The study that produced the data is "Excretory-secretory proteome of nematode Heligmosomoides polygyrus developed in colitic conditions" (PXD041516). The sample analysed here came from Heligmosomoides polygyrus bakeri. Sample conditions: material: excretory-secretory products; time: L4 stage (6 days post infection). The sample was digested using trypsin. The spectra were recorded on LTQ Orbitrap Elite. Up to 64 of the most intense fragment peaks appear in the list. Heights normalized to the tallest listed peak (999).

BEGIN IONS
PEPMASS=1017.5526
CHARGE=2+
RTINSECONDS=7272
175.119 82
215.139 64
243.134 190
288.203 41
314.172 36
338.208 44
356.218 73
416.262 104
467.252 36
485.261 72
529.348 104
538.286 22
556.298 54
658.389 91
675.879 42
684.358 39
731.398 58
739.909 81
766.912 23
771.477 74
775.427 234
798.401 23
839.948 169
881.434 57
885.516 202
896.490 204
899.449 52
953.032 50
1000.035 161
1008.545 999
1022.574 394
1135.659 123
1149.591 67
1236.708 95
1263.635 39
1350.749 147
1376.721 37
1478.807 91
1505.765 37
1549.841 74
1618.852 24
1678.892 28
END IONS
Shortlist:
  ELLEAQNTIHNLEIQLR: firm
Chemical formula: C88H148N26O29 | Precursor error: +0.0 ppm | Bonds covered: 16 of 16 | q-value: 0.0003 | Species: Heligmosomoides polygyrus | Stretches of unproven order: none
Matched peaks:
- y1, 175.119
- y2, 288.203
- y3, 416.262
- y4, 529.348
- y5, 658.389
- y6, 771.477
- y7, 885.516
- y8, 1022.574
- y9, 1135.659
- y10, 1236.708
- y11, 1350.749
- y11++, 675.879
- y12, 1478.807
- y12++, 739.909
- y13, 1549.841
- y13++, 775.427
- y14, 1678.892
- y14++, 839.948
- y15++, 896.490
- y16++, 953.032
- b2, 243.134
- b3, 356.218
- b4, 485.261
- b5, 556.298
- b6, 684.358
- b7, 798.401
- b8, 899.449
- b10, 1149.591
- b11, 1263.635
- b12, 1376.721
- b13, 1505.765
- b14, 1618.852
- y12-NH3++, 731.398
- y13-NH3++, 766.912
- b3-H2O, 338.208
- b4-H2O, 467.252
- b5-H2O, 538.286
- b8-H2O, 881.434
- a2, 215.139
- p-H2O++, 1008.545
- int(LEA), 314.172